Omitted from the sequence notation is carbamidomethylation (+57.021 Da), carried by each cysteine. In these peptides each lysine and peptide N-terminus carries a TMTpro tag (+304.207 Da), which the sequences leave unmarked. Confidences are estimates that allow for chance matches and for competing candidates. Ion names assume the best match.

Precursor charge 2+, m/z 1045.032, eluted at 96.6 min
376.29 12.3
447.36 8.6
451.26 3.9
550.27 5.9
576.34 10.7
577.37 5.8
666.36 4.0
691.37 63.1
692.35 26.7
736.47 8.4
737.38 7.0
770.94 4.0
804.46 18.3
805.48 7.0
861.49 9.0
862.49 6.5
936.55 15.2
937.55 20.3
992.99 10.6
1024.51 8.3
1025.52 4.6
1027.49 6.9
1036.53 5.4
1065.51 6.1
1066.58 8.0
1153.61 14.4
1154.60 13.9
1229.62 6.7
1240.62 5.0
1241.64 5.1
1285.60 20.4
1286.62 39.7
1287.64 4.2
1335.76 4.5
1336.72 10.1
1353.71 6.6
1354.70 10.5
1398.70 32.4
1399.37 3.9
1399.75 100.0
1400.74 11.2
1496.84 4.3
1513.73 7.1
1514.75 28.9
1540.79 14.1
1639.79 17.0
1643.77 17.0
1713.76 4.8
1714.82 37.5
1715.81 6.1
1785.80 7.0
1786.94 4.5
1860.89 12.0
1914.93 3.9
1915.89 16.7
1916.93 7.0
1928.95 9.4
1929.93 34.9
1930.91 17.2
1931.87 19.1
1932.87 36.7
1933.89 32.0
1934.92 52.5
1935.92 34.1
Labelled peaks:
y3 +FER 451.26
y4 +V 550.27
y5 +W 736.47
y7 +SL 936.55
y8 +E 1065.51
y10 +GY 1285.60
y11 +I 1398.70
y12 +D 1513.73
y14 +AE 1713.76
b1 +A 376.29
b2 +A 447.36
b3 +E 576.34
b4 +D 691.37
b5 +I 804.46
b6 +G 861.49
b7 +Y 1024.51
b8 +E 1153.61
b9 +S 1240.62
b10 +L 1353.71
b13 +WVF 1785.80
b14 +E 1914.93
y12-NH3 1496.84
b10-H2O 1335.76
b10-NH3 1336.72
b4 isotope 692.35
b5 isotope 805.48
b7 isotope 1025.52
b13 isotope 1786.94
Likeliest peptide: AAEDIGYESLWVFER [near certain, 99%]
Molecular formula: C90[13C]7H142N20[15N]2O29
Calculated monoisotopic mass: 2088.0489 Da
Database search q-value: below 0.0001
Protein match: Hydride transferase 1 (KY5_1235, A0A291Q409)
Taxon: Streptomyces formicae
Observed mass: 2088.049 Da
Order not shown by the fragments: none

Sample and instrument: The sample was obtained from Streptomyces formicae. Sample conditions: material: whole-cell biomass; medium: SFM agar; time: 5 days growth. Protease for the digest: trypsin. For these measurements the instrument was Orbitrap Eclipse and fragmentation was done by CID. Expect fragment mass errors of up to 0.5 m/z.